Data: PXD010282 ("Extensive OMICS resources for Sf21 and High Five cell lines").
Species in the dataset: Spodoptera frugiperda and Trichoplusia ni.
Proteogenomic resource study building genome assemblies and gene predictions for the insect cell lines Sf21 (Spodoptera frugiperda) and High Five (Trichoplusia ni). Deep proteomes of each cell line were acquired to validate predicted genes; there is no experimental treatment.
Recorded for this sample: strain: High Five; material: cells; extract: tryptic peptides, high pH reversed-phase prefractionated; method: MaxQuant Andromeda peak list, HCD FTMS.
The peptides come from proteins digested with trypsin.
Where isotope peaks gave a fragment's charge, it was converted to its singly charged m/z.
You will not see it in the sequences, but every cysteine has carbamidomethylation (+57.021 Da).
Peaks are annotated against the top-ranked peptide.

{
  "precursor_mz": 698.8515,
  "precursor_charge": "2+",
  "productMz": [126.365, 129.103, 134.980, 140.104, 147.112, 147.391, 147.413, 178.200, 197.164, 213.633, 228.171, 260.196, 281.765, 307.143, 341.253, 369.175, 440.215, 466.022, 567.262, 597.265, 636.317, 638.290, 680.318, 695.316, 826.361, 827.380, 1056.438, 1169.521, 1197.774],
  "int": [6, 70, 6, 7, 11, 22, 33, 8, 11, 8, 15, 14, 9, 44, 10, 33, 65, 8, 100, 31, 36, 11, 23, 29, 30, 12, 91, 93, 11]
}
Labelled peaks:
  567.262 y4
  1169.521 y10
  1056.438 y9
  129.103 y1-H2O
  307.143 y2
  826.361 y7
  695.316 y6
  228.171 b2
  147.112 y1
  638.290 y5
  341.253 b3
Leading candidate: KVITEMGAPYCK
Posterior probability: 99%
Calculated monoisotopic mass: 1395.6890 Da | Bonds covered: 8 of 11 | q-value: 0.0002 | Source protein: alanine transaminase (LOC113498369, A0A7E5W0R8) | Organism: Trichoplusia ni | Observed mass: 1395.688 Da